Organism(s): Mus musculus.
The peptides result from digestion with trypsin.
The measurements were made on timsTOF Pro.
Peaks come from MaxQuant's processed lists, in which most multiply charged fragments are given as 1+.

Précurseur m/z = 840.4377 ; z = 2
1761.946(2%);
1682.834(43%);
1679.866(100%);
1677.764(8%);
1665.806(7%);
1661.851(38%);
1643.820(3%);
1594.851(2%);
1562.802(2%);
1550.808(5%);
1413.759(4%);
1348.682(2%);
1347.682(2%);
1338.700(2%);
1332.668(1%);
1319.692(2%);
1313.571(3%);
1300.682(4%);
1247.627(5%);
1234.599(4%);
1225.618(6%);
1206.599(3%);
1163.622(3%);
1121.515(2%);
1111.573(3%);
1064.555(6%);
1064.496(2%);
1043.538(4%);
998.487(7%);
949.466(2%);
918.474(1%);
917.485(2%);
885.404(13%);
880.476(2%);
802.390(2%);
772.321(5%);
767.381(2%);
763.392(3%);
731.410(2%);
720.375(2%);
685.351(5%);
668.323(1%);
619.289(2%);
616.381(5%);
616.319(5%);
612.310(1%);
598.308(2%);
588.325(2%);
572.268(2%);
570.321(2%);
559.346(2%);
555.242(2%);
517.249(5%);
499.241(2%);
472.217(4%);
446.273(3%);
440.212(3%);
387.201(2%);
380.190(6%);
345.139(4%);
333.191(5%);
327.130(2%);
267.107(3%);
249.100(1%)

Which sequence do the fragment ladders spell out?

The 2+ precursor at m/z 840.4377 corresponds to a neutral mass of 1678.861 Da.

y ions, from the C-terminus, starting at water plus a proton (19.018):
y2 333.191: +314.173 = a gap that may be K + W (this step gives no order)
y3 446.273: +113.082 = L/I
y5 616.381: +170.108 = a gap that may be A + V, or G + L/I (this step gives no order)
y6 731.410: +115.029 = D
y7 917.485: +186.075 = W
y8 1064.555: +147.070 = F
y9 1163.622: +99.067 = V
y10 1300.682: +137.060 = H
y11 1413.759: +113.077 = L/I
y12 1550.808: +137.049 = H
Subtracting the last y ion from MH+: 129.06 = E

b ions, from the N-terminus, starting at a proton (1.007):
b2 267.107: +266.100 = a gap that may be E + H (this step gives no order)
b3 380.190: +113.083 = L/I
b4 517.249: +137.059 = H
b5 616.319: +99.070 = V
b6 763.392: +147.073 = F
b7 949.466: +186.074 = W
b8 1064.496: +115.030 = D
b9 1121.515: +57.019 = G
b10 1234.599: +113.084 = L/I
b11 1347.682: +113.083 = L/I
Subtracting water and the last b ion from MH+: 314.18 = a gap that may be K + W (this step gives no order)

These steps get as far as EHLHVFWDGLL(314.173 Da), leaving the gaps open. Any L could be I.

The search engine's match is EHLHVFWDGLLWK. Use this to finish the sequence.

WK accounts for the 314.173 gap (calc. 314.174).
Calculated mass 1678.862 Da; observed 1678.861 Da.

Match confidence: 0.99
Assigned peaks: 1679.866 precursor, 380.190 b3, 1064.555 y8, 1550.808 y12, 616.319 b5, 517.249 b4, 616.381 y5, 333.191 y2, 1300.682 y10, 1234.599 b10, 472.217 int WDGL, 1413.759 y11, 1163.622 y9, 267.107 b2, 446.273 y3, 1206.599 a10, 763.392 b6, 598.308 b5-H2O, 1348.682 b11 M+1, 1064.496 b8, 917.485 y7, 588.325 a5, 1347.682 b11, 731.410 y6, 1121.515 b9, 1319.692 a11, 499.241 b4-H2O, 767.381 b12++, 949.466 b7, 249.100 b2-H2O